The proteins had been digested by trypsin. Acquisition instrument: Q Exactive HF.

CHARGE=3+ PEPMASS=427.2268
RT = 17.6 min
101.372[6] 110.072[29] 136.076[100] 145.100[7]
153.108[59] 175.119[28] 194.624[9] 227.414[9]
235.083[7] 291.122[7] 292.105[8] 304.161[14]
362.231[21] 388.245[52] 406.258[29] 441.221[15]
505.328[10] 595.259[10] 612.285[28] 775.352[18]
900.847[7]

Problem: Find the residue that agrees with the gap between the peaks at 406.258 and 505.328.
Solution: The spacing comes out at 99.070. That corresponds to valine (V), residue mass 99.068.

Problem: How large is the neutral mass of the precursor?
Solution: The m/z less the proton mass (1.00728), all multiplied by 3, is 1278.659 Da.

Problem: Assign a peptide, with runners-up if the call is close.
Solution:
* [iTRAQ8plex]-TVYGNHER: secure, 99%

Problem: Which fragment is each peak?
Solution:
- Imm-H, 110.072
- Imm-Y, 136.076
- y1, 175.119
- y2, 304.161
- b1, 406.258
- y3, 441.221
- b2, 505.328
- y5-17, 595.259
- y5, 612.285
- y6, 775.352